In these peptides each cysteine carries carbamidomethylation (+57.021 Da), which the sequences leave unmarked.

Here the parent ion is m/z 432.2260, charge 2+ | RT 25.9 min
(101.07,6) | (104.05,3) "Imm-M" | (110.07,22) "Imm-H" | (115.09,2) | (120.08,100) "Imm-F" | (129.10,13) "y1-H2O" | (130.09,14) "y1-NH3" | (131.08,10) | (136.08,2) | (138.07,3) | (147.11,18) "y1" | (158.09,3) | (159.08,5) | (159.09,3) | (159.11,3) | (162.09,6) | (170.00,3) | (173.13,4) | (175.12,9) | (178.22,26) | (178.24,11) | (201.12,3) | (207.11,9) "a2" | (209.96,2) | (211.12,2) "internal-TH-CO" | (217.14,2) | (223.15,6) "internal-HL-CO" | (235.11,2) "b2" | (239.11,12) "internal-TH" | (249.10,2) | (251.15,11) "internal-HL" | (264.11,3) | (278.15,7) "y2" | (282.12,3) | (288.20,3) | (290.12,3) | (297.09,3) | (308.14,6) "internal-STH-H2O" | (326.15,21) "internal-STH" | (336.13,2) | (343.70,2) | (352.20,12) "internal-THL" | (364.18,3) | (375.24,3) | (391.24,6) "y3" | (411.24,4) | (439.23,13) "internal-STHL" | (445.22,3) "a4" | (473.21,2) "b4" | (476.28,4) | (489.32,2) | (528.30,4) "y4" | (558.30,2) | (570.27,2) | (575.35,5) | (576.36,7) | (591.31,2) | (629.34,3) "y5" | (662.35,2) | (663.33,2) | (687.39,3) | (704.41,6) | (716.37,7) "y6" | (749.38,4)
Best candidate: FSTHLMK (confidence 99%)
Modifications: none
Monoisotopic mass: 862.4371 Da
Share of listed intensity explained: 63%
Backbone bonds with an ion: 6 of 6
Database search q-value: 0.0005

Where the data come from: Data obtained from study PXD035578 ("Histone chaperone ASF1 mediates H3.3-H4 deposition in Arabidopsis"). The sample under study is from Arabidopsis thaliana. Sample details: strain: Col-0; method: IP-MS, 140 min gradient, Orbitrap. The sample was digested using trypsin. Fragmentation: HCD.